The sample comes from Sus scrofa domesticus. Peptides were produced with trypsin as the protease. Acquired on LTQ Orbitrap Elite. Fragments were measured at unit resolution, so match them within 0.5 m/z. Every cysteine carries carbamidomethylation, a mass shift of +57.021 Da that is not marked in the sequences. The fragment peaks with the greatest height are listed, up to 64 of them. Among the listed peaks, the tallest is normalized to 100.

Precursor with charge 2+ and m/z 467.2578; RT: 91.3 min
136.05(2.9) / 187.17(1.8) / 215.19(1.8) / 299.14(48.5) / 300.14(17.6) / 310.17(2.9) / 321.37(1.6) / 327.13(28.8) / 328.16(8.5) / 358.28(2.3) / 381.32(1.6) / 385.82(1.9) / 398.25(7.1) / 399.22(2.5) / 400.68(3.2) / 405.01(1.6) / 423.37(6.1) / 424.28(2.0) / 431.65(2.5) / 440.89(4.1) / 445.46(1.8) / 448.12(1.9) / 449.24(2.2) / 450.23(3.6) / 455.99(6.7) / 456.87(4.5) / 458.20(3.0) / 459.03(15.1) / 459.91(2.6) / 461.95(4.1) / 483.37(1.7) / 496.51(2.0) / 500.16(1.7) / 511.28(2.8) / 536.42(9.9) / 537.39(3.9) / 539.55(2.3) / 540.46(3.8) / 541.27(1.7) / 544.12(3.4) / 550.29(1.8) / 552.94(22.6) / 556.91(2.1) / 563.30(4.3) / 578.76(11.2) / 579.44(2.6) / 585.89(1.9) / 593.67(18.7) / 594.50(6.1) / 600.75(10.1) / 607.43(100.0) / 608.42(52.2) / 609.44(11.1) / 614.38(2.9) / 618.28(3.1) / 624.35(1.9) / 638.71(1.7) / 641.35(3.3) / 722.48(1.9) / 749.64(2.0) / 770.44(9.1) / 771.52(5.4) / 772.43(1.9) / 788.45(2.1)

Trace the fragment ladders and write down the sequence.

For the precursor at m/z 467.2578 in charge state 2+, the neutral mass is 932.501 Da.

The y ions, taken from the C-terminus, build up from water plus a proton (19.018):
y(n) 423.37: +404.35 = a gap that this step does not resolve
y(n) 536.42: +113.05 = L/I
y(n) 607.43: +71.01 = A
y(n) 770.44: +163.01 = Y
MH+ - last y ion: 163.07 = Y

b fragments, read from the N-terminus, starting with one proton (1.007):
b2 327.13: +326.12 = a mass that would fit Y + Y
b3 398.25: +71.12 = A
b4 511.28: +113.03 = L/I
b5 624.35: +113.07 = L/I
Difference between MH+ less water and the last b ion: 291.15 = a gap that fits C(+57.02) + M, or K/Q + Y (order open)

These singly charged ions give only part of the sequence: YYALL(291.15 Da). I and L are not distinguished.

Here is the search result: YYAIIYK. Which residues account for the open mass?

291.15 Da is YK, whose residues add up to 291.158.
Whole peptide: calculated 932.501 Da, measured 932.501.

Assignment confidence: 0.98
Peak assignments: y3 = 423.37, y4 = 536.42, y5 = 607.43, y6 = 770.44, b2 = 327.13, b3 = 398.25, b4 = 511.28, b5 = 624.35, a2 = 299.14, b3+i = 399.22, y3+i = 424.28, y4+i = 537.39, y5+i = 608.42, y6+i = 771.52